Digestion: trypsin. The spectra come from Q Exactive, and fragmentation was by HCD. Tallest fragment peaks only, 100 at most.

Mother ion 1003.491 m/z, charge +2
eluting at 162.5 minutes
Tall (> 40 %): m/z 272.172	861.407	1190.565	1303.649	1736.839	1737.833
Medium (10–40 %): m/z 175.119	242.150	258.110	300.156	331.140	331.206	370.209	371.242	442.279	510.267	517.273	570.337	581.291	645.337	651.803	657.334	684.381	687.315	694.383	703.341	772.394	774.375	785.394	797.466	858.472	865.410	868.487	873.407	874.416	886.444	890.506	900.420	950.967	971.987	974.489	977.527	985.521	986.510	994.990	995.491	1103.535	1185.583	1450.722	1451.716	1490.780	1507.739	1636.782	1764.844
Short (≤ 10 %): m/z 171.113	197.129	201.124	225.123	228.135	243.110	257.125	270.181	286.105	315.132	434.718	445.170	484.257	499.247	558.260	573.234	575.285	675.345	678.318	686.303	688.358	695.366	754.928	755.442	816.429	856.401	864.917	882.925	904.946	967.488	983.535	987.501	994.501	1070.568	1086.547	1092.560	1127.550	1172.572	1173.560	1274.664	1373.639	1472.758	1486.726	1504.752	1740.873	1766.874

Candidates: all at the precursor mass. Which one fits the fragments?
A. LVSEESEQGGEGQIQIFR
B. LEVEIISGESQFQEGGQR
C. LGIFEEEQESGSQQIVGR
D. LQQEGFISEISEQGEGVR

D, that is, LQQEGFISEISEQGEGVR. Compare the matched b and y ions: 1 for A, 2 for B, 3 for C and 20 for D.

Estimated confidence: high, 90%
Peak identities: 175.119 [y1] | 225.123 [b2-NH3] | 242.150 [b2] | 315.132 [QEG internal] | 331.206 [y3] | 370.209 [b3] | 499.247 [b4] | 517.273 [y5] | 645.337 [y6] | 675.345 [a6] | 703.341 [b6] | 774.375 [y7] | 816.429 [b7] | 861.407 [y8] | 874.416 [y16-NH3++] | 882.925 [y16++] | 974.489 [y9] | 994.990 [parent-NH3++] | 995.491 [parent-NH3++ M+1] | 1103.535 [y10] | 1190.565 [y11] | 1303.649 [y12] | 1450.722 [y13] | 1451.716 [y13 M+1] | 1507.739 [y14] | 1636.782 [y15] | 1764.844 [y16]